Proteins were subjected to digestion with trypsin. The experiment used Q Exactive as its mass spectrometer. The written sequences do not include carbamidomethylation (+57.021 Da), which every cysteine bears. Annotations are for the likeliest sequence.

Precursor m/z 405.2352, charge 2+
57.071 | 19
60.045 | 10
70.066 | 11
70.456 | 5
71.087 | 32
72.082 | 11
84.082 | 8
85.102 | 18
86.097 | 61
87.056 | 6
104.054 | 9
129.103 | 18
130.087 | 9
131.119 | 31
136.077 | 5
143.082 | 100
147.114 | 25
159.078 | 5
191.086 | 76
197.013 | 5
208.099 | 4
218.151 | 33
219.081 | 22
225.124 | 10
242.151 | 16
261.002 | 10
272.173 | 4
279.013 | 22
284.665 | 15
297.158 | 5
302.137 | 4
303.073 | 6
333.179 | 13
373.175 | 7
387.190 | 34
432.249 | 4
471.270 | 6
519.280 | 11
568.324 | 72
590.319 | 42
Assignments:
- 70.066: imm(P)
- 86.097: imm(L/I)
- 225.124: b2-NH3+
- 242.151: b2+
- 272.173: y2+
- 284.665: y5++
- 297.158: QPA internal
- 471.270: y4+
- 568.324: y5+
Likeliest peptide: LQPAQPR
P(correct): 70%
Other contenders: none of these (30%)
Neutral mass: 808.456 Da
Likely also present: SMASVDAK [z=2] - y1+ 147.114, y2+ 218.151, b2+ 219.081, y3+ 333.179, y4+ 432.249, y5+ 519.280, y6+ 590.319